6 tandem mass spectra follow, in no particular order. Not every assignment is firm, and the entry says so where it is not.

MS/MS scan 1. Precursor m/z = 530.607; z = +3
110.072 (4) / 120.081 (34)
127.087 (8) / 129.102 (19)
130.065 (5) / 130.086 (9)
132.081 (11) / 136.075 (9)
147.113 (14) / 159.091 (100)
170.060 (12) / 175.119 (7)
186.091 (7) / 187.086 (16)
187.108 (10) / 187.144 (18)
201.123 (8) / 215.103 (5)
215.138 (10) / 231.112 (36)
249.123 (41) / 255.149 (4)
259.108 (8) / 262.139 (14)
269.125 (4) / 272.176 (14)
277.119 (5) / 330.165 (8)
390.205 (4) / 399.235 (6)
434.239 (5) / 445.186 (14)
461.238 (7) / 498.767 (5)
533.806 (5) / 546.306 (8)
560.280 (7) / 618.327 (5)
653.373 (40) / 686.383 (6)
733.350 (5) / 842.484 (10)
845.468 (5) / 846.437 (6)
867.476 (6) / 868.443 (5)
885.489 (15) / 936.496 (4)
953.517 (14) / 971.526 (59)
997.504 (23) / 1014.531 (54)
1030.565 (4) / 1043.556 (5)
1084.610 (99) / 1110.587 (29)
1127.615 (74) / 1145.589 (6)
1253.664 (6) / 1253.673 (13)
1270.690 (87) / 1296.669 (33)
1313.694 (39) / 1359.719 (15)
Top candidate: EFWIERPK(carb)AQDK (0.80)
Neutral mass: 1588.799 Da
Marked peaks:
120.081: immonium F
129.102: y1-H2O
130.086: y1-NH3
147.113: y1
159.091: immonium W
249.123: a2
259.108: b2-H2O
262.139: y2
277.119: b2
399.235: int. IER
434.239: y7-H2O(2+)
445.186: b3-H2O
461.238: y4
498.767: y8-H2O(2+)
867.476: y7-H2O
885.489: y7
997.504: y8-NH3
1014.531: y8
1110.587: y9-NH3
1127.615: y9
1296.669: y10-NH3
1313.694: y10

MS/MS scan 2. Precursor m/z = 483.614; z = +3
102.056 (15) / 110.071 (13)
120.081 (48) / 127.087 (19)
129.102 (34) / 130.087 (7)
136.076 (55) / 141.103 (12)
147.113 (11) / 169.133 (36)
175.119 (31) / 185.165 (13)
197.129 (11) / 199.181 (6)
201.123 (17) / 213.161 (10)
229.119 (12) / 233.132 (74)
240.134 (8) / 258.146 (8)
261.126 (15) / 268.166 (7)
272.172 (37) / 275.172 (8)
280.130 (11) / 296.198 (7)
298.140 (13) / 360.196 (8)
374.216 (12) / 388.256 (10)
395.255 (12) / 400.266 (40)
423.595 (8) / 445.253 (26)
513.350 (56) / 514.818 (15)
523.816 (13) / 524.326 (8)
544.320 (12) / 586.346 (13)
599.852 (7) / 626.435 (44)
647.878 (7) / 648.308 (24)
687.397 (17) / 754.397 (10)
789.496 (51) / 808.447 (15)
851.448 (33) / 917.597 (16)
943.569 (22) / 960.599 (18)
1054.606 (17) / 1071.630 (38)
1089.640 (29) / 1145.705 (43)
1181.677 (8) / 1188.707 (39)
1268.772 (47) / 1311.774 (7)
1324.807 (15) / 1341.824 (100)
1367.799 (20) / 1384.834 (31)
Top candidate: M(ox)LVEK(carb)YLLKPR (0.90)
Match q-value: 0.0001 | Neutral mass: 1447.820 Da
Marked peaks:
102.056: immonium E
136.076: immonium Y
175.119: y1
185.165: int. LV-CO
197.129: b2-CH4SO
201.123: int. VE-CO
213.161: int. LV
229.119: int. VE
233.132: a2
261.126: b2
272.172: y2
296.198: b3-CH4SO
360.196: b3
395.255: y6(2+)
400.266: y3
513.350: y4
586.346: y9-NH3(2+)
626.435: y5
789.496: y6
943.569: y7-NH3
960.599: y7
1071.630: y8-H2O
1089.640: y8
1188.707: y9

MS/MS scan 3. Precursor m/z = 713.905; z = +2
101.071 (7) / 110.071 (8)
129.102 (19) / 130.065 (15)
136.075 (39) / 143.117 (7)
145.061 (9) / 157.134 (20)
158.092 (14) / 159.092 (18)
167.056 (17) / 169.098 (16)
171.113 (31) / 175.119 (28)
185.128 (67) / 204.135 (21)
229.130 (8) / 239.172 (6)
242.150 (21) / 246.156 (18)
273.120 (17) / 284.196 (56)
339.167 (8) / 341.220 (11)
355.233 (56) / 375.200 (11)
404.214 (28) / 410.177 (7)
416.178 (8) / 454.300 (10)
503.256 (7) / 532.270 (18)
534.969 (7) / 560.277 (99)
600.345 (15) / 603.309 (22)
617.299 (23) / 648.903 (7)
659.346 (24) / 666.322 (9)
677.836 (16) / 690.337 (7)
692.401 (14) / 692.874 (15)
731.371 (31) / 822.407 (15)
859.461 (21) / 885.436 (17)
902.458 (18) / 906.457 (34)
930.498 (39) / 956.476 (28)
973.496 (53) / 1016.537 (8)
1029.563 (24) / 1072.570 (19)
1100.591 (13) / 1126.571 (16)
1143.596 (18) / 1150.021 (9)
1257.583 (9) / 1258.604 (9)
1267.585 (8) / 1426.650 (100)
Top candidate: IAVAVAK(carb)QAQAEGK (0.90)
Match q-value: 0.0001 | Neutral mass: 1425.795 Da
Marked peaks:
101.071: immonium Q
129.102: y1-H2O
157.134: a2
185.128: b2
204.135: y2
242.150: int. AVA
284.196: b3
341.220: int. AVAV
355.233: b4
404.214: y4
454.300: b5
532.270: y5
603.309: y6
731.371: y7
885.436: y8-NH3
902.458: y8
956.476: y9-NH3
973.496: y9
1072.570: y10
1126.571: y11-NH3
1143.596: y11

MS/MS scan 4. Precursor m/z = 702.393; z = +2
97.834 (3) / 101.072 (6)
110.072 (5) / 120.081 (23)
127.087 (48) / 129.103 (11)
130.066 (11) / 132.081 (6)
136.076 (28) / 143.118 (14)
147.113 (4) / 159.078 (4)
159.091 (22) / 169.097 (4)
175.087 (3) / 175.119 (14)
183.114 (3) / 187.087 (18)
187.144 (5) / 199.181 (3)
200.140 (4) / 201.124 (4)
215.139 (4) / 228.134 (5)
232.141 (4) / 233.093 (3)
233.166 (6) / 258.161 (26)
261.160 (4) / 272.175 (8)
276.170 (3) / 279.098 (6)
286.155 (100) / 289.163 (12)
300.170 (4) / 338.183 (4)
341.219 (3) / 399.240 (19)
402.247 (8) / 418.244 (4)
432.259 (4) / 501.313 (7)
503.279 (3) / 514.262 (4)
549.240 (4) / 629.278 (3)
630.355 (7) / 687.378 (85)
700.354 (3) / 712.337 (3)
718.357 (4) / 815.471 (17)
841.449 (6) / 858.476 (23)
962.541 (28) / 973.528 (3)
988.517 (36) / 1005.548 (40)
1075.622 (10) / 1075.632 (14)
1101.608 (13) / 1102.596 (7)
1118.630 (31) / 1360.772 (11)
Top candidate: VWIFK(carb)GEVIGGR (0.90)
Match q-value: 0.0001 | Neutral mass: 1402.771 Da
Marked peaks:
120.081: immonium F
159.091: immonium W
175.119: y1
228.134: int. IGG
232.141: y2
233.166: int. IF-CO
258.161: a2
261.160: int. IF
272.175: int. WI-CO
286.155: b2
289.163: y3
300.170: int. WI
399.240: b3
402.247: y4
432.259: int. IFK(carb)
501.313: y5
503.279: y9(2+)
630.355: y6
687.378: y7
841.449: y8-NH3
858.476: y8
988.517: y9-NH3
1005.548: y9
1101.608: y10-NH3
1118.630: y10

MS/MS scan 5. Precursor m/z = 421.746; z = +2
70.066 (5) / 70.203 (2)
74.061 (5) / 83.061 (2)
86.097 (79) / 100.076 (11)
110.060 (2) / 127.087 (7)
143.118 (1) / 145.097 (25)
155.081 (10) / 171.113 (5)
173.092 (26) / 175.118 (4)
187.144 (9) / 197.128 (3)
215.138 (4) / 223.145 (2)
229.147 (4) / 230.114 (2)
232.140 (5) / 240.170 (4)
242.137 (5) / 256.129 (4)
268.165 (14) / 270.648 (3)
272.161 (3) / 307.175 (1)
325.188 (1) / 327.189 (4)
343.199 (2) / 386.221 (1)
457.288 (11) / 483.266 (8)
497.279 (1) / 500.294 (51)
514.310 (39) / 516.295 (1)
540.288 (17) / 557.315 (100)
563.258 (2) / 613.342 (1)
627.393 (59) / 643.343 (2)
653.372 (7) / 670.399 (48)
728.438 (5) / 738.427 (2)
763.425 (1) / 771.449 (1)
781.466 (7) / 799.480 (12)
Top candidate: ATLGPK(carb)GR (0.90)
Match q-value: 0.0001 | Neutral mass: 841.477 Da
Marked peaks:
70.066: immonium P
74.061: immonium T
86.097: immonium L/I
143.118: int. LG-CO
145.097: a2
155.081: b2-H2O
171.113: int. LG
173.092: b2
175.118: y1
187.144: int. TL-CO
197.128: int. TL-H2O
215.138: int. TL
232.140: y2
242.137: y4-NH3(2+)
268.165: b3-H2O
270.648: y5-NH3(2+)
272.161: int. TLG
325.188: b4-H2O
327.189: y6-NH3(2+)
343.199: b4
386.221: y7(2+)
483.266: y4-NH3
500.294: y4
540.288: y5-NH3
557.315: y5
653.372: y6-NH3
670.399: y6
771.449: y7

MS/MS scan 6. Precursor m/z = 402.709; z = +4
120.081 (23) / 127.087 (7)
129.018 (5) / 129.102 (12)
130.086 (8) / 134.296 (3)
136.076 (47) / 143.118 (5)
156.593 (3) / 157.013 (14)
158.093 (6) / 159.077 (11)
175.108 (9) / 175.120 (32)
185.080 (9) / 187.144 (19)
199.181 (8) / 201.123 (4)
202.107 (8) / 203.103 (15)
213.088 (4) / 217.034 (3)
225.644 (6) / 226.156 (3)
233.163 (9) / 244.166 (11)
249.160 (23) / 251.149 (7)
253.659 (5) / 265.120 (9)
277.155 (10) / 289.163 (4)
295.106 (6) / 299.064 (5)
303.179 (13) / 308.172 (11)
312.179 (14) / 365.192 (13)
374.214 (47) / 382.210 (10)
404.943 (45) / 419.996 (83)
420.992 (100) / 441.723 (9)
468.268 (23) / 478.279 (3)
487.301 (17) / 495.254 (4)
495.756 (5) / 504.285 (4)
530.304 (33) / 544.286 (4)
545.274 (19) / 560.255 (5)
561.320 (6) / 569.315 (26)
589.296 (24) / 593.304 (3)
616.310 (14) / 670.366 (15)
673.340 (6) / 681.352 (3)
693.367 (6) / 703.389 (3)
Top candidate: IH(cam)GITEETTTGVHR (0.45) or (cam)-IHGITEETTTGVHR (0.30)
The peaks do not settle the modification site.
Neutral mass: 1606.807 Da
Marked peaks (first sequence):
156.593: y2(2+)
158.093: y1-NH3
175.120: y1
308.172: b2
312.179: y2
365.192: b3
441.723: y8-H2O(2+)
468.268: y4
478.279: b4
561.320: b5-H2O
569.315: y5
670.366: y6

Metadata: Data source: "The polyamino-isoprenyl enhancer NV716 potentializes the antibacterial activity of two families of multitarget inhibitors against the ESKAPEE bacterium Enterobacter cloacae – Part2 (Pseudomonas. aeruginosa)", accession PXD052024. The sample is from Pseudomonas aeruginosa BWHPSA046. Proteins were subjected to digestion with trypsin. The measurements were made on Q Exactive Plus. Where isotope peaks gave a fragment's charge, it was converted to its singly charged m/z.